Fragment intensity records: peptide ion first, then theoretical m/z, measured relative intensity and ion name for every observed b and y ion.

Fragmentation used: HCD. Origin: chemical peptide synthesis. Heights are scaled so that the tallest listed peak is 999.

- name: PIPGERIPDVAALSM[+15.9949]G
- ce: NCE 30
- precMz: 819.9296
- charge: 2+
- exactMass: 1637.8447
Product m/z  Relative intensity  Ion
211.144  629  b2
223.075  629  y2
310.107  999  y3
423.191  220  y4
488.267  40  b9++
494.228  120  y5
565.265  90  y6
573.319  120  b11++
608.838  230  b12++
650.362  90  b6
665.380  70  b13++
708.896  50  b14++
714.861  420  y14++
763.446  100  b7
876.413  80  y9
975.526  220  b9
1074.594  160  b10
1145.631  260  b11
1216.668  460  b12
1329.753  480  b13
1331.662  50  y13
1416.785  80  b14
1428.715  729  y14
$$$$

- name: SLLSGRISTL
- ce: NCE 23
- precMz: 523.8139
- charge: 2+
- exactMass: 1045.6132
Product m/z  Relative intensity  Ion
132.102  50  y1
201.123  739  b2
233.150  100  y2
314.207  220  b3
320.182  20  y3
401.239  70  b4
423.756  480  y8++
458.261  30  b5
480.298  30  y9++
589.367  10  y5
614.362  40  b6
646.388  250  y6
727.446  70  b7
733.420  939  y7
814.478  110  b8
846.504  999  y8
915.526  80  b9
$$$$

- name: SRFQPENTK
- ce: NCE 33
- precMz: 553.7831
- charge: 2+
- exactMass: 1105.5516
Product m/z  Relative intensity  Ion
147.113  419  y1
244.140  99  b2
248.160  345  y2
260.137  49  b4++
308.664  49  b5++
362.203  197  y3
373.185  62  b6++
391.209  123  b3
430.206  37  b7++
480.730  62  b8++
510.267  12  y8++
519.267  999  b4
588.299  407  y5
616.320  37  b5
716.357  25  y6
745.363  629  b6
859.406  617  b7
863.426  62  y7
960.453  173  b8
$$$$

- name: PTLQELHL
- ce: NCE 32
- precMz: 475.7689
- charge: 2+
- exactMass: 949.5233
Product m/z  Relative intensity  Ion
132.102  200  y1
199.108  440  b2
269.161  999  y2
312.192  70  b3
382.245  230  y3
410.222  120  b7++
440.250  100  b4
511.287  160  y4
569.293  200  b5
639.346  320  y5
682.377  140  b6
752.430  559  y6
819.436  60  b7
853.478  699  y7
$$$$

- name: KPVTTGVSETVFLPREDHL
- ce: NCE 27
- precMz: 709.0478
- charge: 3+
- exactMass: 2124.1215
Product m/z  Relative intensity  Ion
132.102  500  y1
226.155  250  b2
269.161  125  y2
325.223  250  b3
513.772  125  y8++
550.303  125  b11++
563.306  125  y9++
721.867  125  y12++
766.384  999  y6
799.912  125  y14++
850.436  250  y15++
879.468  375  y7
899.483  250  b9
900.960  375  y16++
928.991  250  b17++
997.521  125  b18++
999.021  375  y18++
1000.531  250  b10
1026.537  749  y8
1099.599  250  b11
1246.668  125  b12
$$$$

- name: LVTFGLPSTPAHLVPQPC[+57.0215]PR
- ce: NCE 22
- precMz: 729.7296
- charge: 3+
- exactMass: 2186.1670
Product m/z  Relative intensity  Ion
213.160  100  b2
314.207  50  b3
377.687  20  y6++
461.276  10  b4
518.297  30  b5
631.381  90  b6
636.338  20  y11++
717.411  40  b14++
730.377  160  y13++
754.366  120  y6
778.904  999  y14++
835.446  60  y15++
853.435  20  y7
863.956  290  y16++
937.491  160  y17++
988.015  470  y18++
$$$$

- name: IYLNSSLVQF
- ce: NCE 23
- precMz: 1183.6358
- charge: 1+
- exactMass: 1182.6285
Product m/z  Relative intensity  Ion
294.145  80  y2
390.239  20  b3
393.213  30  y3
504.282  50  b4
506.297  30  y4
591.314  80  b5
593.329  60  y5
678.346  220  b6
680.361  70  y6
791.430  460  b7
794.404  100  y7
890.498  999  b8
907.488  180  y8
1018.557  609  b9
$$$$

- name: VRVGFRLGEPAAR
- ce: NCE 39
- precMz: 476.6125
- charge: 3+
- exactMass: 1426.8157
Product m/z  Relative intensity  Ion
175.119  599  y1
207.627  130  y4++
246.156  60  y2
256.177  110  b2
317.193  100  y3
355.245  20  b3
358.222  170  b6++
412.267  80  b4
414.246  999  y4
414.764  20  b7++
435.251  30  y8++
443.275  50  b8++
507.796  629  b9++
508.785  60  y9++
537.296  280  y10++
543.289  60  y5
556.322  120  b10++
559.335  130  b5
586.830  599  y11++
591.841  310  b11++
600.310  380  y6
627.359  100  b12++
713.394  210  y7
1016.564  20  y9
$$$$

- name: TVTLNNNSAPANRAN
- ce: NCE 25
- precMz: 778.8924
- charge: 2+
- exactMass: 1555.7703
Product m/z  Relative intensity  Ion
201.123  110  b2
204.098  10  y2
302.171  160  b3
360.199  60  y3
415.255  40  b4
474.242  70  y4
529.298  40  b5
545.279  30  y5
571.768  50  y11++
628.311  80  y12++
642.332  999  y6
643.341  180  b6
677.347  50  b13++
678.834  290  y13++
712.866  60  b14++
713.369  260  y7
757.384  30  b7
800.401  180  y8
844.416  40  b8
914.444  120  y9
915.453  100  b9
1028.487  150  y10
1142.530  220  y11
1255.614  50  y12
1356.661  60  y13
$$$$

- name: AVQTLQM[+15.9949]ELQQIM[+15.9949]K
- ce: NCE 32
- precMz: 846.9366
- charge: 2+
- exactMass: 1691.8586
Product m/z  Relative intensity  Ion
147.113  240  y1
171.113  500  b2
294.148  999  y2
299.171  669  b3
400.219  689  b4
407.232  569  y3
453.242  60  y7++
513.303  160  b5
526.759  30  y8++
535.291  490  y4
590.789  70  y9++
641.362  70  b6
647.331  90  y10++
663.349  430  y5
697.855  20  y11++
761.884  20  y12++
776.433  330  y6
788.397  70  b7
905.476  350  y7
917.440  90  b8
1030.524  60  b9
1052.511  500  y8
1158.582  50  b10
1180.570  450  y9
1286.641  20  b11
1293.654  210  y10
1394.702  260  y11
1522.760  30  y12
$$$$

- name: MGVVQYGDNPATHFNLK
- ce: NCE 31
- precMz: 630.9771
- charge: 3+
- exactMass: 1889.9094
Product m/z  Relative intensity  Ion
147.113  180  y1
189.069  819  b2
260.197  100  y2
288.138  999  b3
329.687  30  y5++
374.240  130  y3
380.211  30  y6++
387.206  130  b4
415.730  20  y7++
464.256  310  y8++
515.265  50  b5
578.791  50  y10++
607.302  320  y11++
658.367  250  y5
678.328  20  b6
688.833  629  y12++
735.349  100  b7
752.863  210  y13++
759.415  280  y6
802.397  270  y14++
830.452  120  y7
850.376  10  b8
851.931  30  y15++
880.442  130  y16++
927.505  480  y8
964.419  40  b9
1041.548  130  y9
1156.575  40  y10
1213.596  180  y11
1376.659  160  y12
1504.718  10  y13
$$$$

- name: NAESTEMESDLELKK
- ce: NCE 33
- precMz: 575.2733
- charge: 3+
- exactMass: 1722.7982
Product m/z  Relative intensity  Ion
147.113  460  y1
186.087  789  b2
275.208  539  y2
315.130  300  b3
315.713  120  y5++
373.226  30  y6++
388.292  380  y3
402.162  40  b4
416.742  170  y7++
481.264  90  y8++
503.210  20  b5
517.334  330  y4
546.784  410  y9++
611.305  330  y10++
630.419  380  y5
632.252  60  b6
661.829  390  y11++
705.345  819  y12++
745.445  300  y6
769.866  430  y13++
805.385  500  y14++
832.477  999  y7
961.520  789  y8
1092.561  659  y9
1221.603  250  y10
1322.651  80  y11
1409.683  40  y12
$$$$

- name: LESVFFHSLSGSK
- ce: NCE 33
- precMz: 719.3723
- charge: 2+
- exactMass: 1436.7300
Product m/z  Relative intensity  Ion
147.113  300  y1
234.145  120  y2
243.134  969  b2
291.166  160  y3
330.166  629  b3
358.190  110  y7++
378.198  290  y4
429.234  90  b4
431.725  80  y8++
491.282  150  y5
505.259  310  y9++
554.793  130  y10++
576.303  120  b5
578.314  679  y6
598.309  470  y11++
662.830  170  y12++
715.373  789  y7
860.430  70  b7
862.442  729  y8
947.462  50  b8
1009.510  999  y9
1060.546  10  b9
1108.579  190  y10
1147.578  50  b10
1195.611  529  y11
1204.600  20  b11
1291.632  30  b12
1324.653  60  y12
$$$$

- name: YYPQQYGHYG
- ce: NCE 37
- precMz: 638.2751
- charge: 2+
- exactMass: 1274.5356
Product m/z  Relative intensity  Ion
239.103  689  y2
298.627  40  y5++
327.134  180  b2
376.162  999  y3
426.685  30  y7++
433.183  759  y4
475.212  480  y8++
596.246  949  y5
724.305  360  y6
852.363  290  y7
949.416  929  y8
$$$$